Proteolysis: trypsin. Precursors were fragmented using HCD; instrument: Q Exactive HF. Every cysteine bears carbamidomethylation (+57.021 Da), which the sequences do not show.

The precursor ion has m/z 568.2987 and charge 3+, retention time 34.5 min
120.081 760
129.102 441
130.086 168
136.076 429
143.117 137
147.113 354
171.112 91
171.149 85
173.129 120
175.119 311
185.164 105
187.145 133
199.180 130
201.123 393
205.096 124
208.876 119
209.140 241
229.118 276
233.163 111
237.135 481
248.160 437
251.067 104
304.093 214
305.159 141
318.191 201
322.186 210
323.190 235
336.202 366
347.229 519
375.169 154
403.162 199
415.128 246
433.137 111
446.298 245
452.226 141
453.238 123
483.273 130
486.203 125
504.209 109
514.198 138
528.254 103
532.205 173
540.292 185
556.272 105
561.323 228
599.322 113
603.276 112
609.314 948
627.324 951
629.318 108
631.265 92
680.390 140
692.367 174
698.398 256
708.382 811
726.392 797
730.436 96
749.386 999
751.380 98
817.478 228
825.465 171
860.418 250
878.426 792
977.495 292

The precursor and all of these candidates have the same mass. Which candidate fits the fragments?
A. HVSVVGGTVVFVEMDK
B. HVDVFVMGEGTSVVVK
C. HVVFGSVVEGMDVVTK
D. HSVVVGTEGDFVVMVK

The answer is HVVFGSVVEGMDVVTK, option C. The counts of b and y ions that match are 2 for A, 3 for B, 16 for C and 1 for D.

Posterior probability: 0.99
Peaks accounted for: immonium F 120.081; y1-H2O 129.102; y1-NH3 130.086; y1 147.113; internal-VT-CO 173.129; internal-VT 201.123; internal-FG 205.096; a2 209.140; internal-VE 229.118; b2 237.135; y2 248.160; b6-H2O^2 305.159; b3-H2O 318.191; b3 336.202; y3 347.229; internal-GMDV 403.162; internal-EGMD 433.137; y4 446.298; b4 483.273; b5 540.292; y5 561.323; b6-H2O 609.314; b6 627.324; y6 692.367; a7 698.398; b7-H2O 708.382; b7 726.392; y7 749.386; b8 825.465; y8-H2O 860.418; y8 878.426; y9 977.495